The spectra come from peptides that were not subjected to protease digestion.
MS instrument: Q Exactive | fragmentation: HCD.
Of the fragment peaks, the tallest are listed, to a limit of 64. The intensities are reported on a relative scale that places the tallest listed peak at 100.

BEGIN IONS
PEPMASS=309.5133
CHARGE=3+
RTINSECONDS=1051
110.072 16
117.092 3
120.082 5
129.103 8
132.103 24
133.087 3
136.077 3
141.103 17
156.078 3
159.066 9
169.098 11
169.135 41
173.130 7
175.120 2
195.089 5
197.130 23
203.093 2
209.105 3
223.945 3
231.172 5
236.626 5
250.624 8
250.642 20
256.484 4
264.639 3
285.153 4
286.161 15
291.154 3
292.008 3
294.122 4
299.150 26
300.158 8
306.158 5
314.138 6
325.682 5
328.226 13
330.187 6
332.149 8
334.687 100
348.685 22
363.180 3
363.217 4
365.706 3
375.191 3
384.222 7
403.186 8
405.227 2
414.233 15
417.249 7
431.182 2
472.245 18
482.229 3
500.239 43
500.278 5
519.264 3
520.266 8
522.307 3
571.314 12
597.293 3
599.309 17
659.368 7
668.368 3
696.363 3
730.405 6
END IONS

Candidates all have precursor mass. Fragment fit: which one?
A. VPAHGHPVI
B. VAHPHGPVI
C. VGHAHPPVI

A: VPAHGHPVI.

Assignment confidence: 0.99
Matched peaks: 110.072 imm H | 132.103 y1 | 169.135 a2 | 197.130 b2 | 231.172 y2 | 291.154 b6-H2O++ | 300.158 b6++ | 306.158 internal PAH | 328.226 y3 | 330.187 y6++ | 332.149 internal HGH | 348.685 b7++ | 363.180 internal PAHG | 365.706 y7++ | 403.186 internal AHGH | 405.227 b4 | 414.233 y8++ | 500.239 internal PAHGH | 522.307 y5 | 571.314 a6 | 597.293 internal PAHGHP | 599.309 b6 | 659.368 y6 | 668.368 a7 | 696.363 b7 | 730.405 y7